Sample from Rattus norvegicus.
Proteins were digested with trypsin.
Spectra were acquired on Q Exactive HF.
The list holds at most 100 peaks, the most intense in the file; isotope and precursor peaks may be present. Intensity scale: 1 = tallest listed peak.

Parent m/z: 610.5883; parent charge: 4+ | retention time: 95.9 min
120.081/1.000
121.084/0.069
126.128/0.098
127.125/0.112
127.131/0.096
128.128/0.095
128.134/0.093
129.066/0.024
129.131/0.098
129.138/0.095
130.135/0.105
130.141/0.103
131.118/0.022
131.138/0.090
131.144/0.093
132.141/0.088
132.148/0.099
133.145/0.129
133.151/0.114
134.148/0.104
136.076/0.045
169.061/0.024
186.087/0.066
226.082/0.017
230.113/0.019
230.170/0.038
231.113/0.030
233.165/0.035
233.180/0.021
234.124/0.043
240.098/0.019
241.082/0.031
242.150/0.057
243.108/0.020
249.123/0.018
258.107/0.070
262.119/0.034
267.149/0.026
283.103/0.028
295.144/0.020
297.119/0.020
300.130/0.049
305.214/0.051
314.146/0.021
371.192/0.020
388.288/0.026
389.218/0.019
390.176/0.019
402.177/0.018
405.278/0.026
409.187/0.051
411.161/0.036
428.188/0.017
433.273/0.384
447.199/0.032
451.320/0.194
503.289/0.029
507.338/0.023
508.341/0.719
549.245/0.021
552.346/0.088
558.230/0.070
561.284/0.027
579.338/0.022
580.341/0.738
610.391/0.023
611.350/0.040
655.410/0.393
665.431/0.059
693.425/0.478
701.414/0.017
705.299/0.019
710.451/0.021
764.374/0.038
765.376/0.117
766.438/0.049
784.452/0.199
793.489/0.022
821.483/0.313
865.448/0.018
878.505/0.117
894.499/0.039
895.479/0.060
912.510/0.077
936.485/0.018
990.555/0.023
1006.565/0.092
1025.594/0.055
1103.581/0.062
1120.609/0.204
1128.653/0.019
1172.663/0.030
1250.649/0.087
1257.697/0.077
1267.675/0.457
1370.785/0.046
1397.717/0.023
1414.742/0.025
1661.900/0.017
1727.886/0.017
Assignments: 120.081 (immonium F) | 121.084 (immonium F M+1) | 126.128 (tag reporter) | 127.125 (tag reporter) | 127.131 (tag reporter) | 128.128 (tag reporter) | 128.134 (tag reporter) | 129.131 (tag reporter) | 129.138 (tag reporter) | 130.135 (tag reporter) | 130.141 (tag reporter) | 131.138 (tag reporter) | 131.144 (tag reporter) | 132.141 (tag reporter) | 132.148 (tag reporter) | 133.145 (tag reporter) | 133.151 (tag reporter) | 134.148 (tag reporter) | 186.087 (int. QG) | 230.113 (int. QE-CO) | 234.124 (int. NF-CO) | 240.098 (int. QE-H2O) | 242.150 (int. LQ) | 243.108 (int. QN) | 258.107 (int. QE) | 262.119 (int. NF) | 267.149 (int. FF-CO) | 295.144 (int. FF) | 300.130 (int. GQN) | 305.214 (cleaved tag) | 314.146 (int. QGQ) | 371.192 (int. LQE) | 389.218 (int. FLQ) | 390.176 (int. QNF) | 405.278 (a1) | 409.187 (int. NFF) | 428.188 (int. QGQN) | 433.273 (b1) | 447.199 (int. GQNF) | 451.320 (y1) | 508.341 (y2) | 552.346 (a2) | 580.341 (b2) | 655.410 (y3) | 665.431 (a3) | 693.425 (b3) | 766.438 (y4-H2O) | 784.452 (y4) | 793.489 (a4) | 821.483 (b4) | 865.448 (y12-NH3++) | 878.505 (b5) | 894.499 (y5-H2O) | 895.479 (y5-NH3) | 912.510 (y5) | 1006.565 (b6) | 1025.594 (y6) | 1103.581 (b7-NH3) | 1120.609 (b7) | 1172.663 (y7) | 1250.649 (b8-NH3) | 1267.675 (b8) | 1397.717 (b9-NH3) | 1414.742 (b9)
Candidate: [TMTpro]-QFLQGQNFFLQEFGK[TMTpro]
Probability correct: 99%
Calculated monoisotopic mass: 2438.3244 Da | Precursor mass error: -0.1 ppm | Cleavages seen: 14 of 14 | Observed mass: 2438.324 Da